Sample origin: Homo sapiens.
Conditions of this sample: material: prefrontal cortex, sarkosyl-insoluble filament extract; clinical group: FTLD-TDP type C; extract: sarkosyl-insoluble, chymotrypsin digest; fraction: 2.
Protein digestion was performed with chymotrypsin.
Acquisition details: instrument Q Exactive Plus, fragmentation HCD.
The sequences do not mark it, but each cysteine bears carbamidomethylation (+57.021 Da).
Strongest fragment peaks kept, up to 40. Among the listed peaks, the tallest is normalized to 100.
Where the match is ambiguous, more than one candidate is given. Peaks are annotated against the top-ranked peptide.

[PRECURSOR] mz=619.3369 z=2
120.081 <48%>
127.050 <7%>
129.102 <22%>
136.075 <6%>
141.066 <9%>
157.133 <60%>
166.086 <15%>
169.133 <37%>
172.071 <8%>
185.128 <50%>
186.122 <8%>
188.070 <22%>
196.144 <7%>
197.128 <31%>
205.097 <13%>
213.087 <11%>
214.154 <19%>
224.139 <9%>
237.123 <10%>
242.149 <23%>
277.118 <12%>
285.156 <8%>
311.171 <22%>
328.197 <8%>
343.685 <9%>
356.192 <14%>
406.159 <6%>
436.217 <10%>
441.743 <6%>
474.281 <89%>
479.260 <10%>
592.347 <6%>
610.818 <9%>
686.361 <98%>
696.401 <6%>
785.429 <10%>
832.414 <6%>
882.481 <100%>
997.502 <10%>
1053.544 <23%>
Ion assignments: a2 = 157.133, internal PV-CO = 169.133, internal GN = 172.071, b2 = 185.128, internal PV = 197.128, y1 = 205.097, internal PD = 213.087, a3 = 214.154, b3-H2O = 224.139, b3 = 242.149, internal LGN = 285.156, internal NPV = 311.171, a4 = 328.197, y5++ = 343.685, b4 = 356.192, b5-NH3 = 436.217, y7++ = 441.743, y3 = 474.281, parent-NH3++ = 610.818, y5 = 686.361, y6 = 785.429, y7 = 882.481, y9 = 1053.544
Peptide: ALGNPVPDIRW
Confidence in the match: 99%
Precursor mass error: -1.8 ppm; Neutral mass: 1236.659 Da